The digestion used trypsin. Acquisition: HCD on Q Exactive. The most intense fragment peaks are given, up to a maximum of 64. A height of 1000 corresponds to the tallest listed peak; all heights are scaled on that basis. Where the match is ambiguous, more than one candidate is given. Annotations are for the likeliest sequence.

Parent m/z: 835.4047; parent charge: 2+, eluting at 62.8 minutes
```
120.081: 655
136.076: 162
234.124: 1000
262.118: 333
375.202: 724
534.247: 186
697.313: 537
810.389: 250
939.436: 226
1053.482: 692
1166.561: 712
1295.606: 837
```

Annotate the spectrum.
534.25 = y4 | 697.31 = y5 | 810.39 = y6 | 939.44 = y7 | 1053.48 = y8 | 1166.56 = y9 | 1295.61 = y10 | 262.12 = b2 | 375.20 = b3 | 234.12 = a2 | 120.08 = imm F | 136.08 = imm Y

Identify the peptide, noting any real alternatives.
1. NFLELNELYNMNR (confident)

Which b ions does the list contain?
b2 and b3.

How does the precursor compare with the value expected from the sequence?
Since the calculated m/z is 835.4038, the error works out to +1.1 ppm.